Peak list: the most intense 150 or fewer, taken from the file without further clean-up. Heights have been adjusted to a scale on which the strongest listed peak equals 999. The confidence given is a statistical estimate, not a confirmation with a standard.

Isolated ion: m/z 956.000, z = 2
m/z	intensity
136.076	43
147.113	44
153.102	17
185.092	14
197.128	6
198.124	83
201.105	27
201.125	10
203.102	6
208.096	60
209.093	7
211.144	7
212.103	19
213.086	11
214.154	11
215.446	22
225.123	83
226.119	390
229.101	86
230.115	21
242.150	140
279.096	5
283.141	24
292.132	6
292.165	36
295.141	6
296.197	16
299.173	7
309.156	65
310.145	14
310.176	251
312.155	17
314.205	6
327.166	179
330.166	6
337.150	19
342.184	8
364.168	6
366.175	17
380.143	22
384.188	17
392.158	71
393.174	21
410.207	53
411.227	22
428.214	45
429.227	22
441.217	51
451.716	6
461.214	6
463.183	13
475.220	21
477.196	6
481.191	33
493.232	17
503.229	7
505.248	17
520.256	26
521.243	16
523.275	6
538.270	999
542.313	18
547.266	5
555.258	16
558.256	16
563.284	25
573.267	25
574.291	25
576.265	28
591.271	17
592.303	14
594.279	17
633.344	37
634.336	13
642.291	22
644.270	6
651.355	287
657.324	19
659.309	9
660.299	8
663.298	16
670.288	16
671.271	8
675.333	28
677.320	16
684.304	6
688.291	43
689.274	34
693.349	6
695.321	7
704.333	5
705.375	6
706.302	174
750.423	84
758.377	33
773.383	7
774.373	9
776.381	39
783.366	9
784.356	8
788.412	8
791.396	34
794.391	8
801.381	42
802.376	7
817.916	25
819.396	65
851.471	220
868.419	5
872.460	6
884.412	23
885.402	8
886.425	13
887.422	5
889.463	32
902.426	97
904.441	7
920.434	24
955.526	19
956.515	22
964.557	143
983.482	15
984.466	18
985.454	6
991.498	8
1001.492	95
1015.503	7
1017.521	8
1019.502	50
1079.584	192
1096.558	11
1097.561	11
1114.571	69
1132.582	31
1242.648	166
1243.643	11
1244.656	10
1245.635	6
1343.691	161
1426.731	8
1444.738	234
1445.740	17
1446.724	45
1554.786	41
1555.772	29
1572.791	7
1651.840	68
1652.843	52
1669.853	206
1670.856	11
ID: LQPQTTYDITVLPMYK, probability 0.99
Modifications: none
Elemental formula: C88H139N19O26S
Monoisotopic mass: 1909.9859 Da
Bond coverage: 14 of 15
Protein: Collagen alpha-1(XII) chain (Col12a1, Q60847)
Location: 1055-1070
Species: Mus musculus
Observed mass: 1909.985 Da
Labelled peaks:
m/z 538.270: y4
m/z 226.119: internal QP
m/z 651.355: y5
m/z 310.176: y2
m/z 1444.738: y12
m/z 851.471: y7
m/z 1669.853: y14
m/z 1079.584: y9
m/z 327.166: internal PQT
m/z 706.302: internal PQTTYD
m/z 1242.648: y10
m/z 1343.691: y11
m/z 964.557: y8
m/z 242.150: b2
m/z 229.101: internal PM
m/z 750.423: y6
m/z 198.124: internal QP-28
m/z 225.123: b2-17
m/z 1651.840: y14-18
m/z 309.156: internal PQT-18
m/z 1652.843: y14-18 13C
m/z 441.217: y3
m/z 428.214: internal PQTT
m/z 147.113: y1
m/z 136.076: imm Y
m/z 1554.786: y13-18
m/z 292.165: y2-18
m/z 481.191: internal TTYD
m/z 201.105: internal PM-28
m/z 520.256: y4-18
m/z 380.143: internal TYD
m/z 230.115: internal QT
m/z 212.103: internal QT-18
m/z 312.155: internal DIT-18
m/z 505.248: internal LPMY
m/z 493.232: internal TYDI
m/z 1445.740: y12 13C
m/z 521.243: y4-17
m/z 296.197: internal ITV-18
m/z 185.092: internal TT-18
m/z 214.154: a2
m/z 1243.643: y10 13C
m/z 1670.856: y14 13C
m/z 201.125: internal TV
m/z 1244.656: y10 13C2
m/z 1426.731: y12-18
m/z 342.184: internal LPM
m/z 1572.791: y13
m/z 211.144: internal LP
m/z 314.205: internal ITV
m/z 330.166: internal DIT
m/z 203.102: internal TT
m/z 279.096: internal YD

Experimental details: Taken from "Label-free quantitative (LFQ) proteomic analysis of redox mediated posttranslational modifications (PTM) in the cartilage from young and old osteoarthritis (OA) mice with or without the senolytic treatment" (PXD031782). Species: Mus musculus. Sample conditions: strain: C57BL/6; material: knee joint cartilage; health: osteoarthritis (anterior cruciate ligament transection). The digesting enzyme was trypsin. Acquired on Q Exactive HF.